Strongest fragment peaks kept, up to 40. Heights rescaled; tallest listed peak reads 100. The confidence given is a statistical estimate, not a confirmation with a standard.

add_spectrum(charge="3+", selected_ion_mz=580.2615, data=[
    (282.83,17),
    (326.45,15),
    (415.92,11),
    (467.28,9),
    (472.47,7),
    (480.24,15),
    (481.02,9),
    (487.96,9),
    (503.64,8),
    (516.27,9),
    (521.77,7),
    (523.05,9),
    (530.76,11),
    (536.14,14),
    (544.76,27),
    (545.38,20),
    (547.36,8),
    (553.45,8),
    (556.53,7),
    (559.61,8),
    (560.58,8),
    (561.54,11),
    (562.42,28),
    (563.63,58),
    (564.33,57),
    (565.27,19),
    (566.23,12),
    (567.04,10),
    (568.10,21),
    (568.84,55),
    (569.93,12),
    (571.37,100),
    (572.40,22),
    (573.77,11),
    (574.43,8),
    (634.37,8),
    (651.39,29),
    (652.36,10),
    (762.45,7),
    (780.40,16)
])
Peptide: IKETDQDEESPYER, probability 0.90
PTMs: none; Chemical formula: C72H111N19O31; Calculated mass: 1737.7693 Da; Precursor mass error: -3.8 ppm; Share of listed intensity explained: 36%; Cleavages seen: 6 of 13; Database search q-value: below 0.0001; Observed mass: 1737.763 Da
Assignments: y4^2+ = 282.83, y5^2+ = 326.45, b7^2+ = 415.92, y3 = 467.28, b4 = 472.47, b8^2+ = 480.24, b9^2+ = 544.76, y4-NH3 = 547.36, y4 = 564.33, y4 iso1 = 565.27, precursor-H2O^3+ = 574.43, y10^2+ or y5-NH3 = 634.37, y5 = 651.39, y5 iso1 = 652.36, y6-H2O = 762.45, y6 = 780.40

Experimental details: The sample is from Magallana gigas. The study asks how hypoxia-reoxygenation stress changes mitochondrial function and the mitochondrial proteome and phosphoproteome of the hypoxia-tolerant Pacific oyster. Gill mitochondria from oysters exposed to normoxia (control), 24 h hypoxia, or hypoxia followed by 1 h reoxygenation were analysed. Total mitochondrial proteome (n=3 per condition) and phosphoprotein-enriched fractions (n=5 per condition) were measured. Recorded for this sample: material: gill mitochondria; extract: phosphoprotein-enriched mitochondrial proteins. Cleaved with trypsin. Fragment tolerance: 0.5 m/z.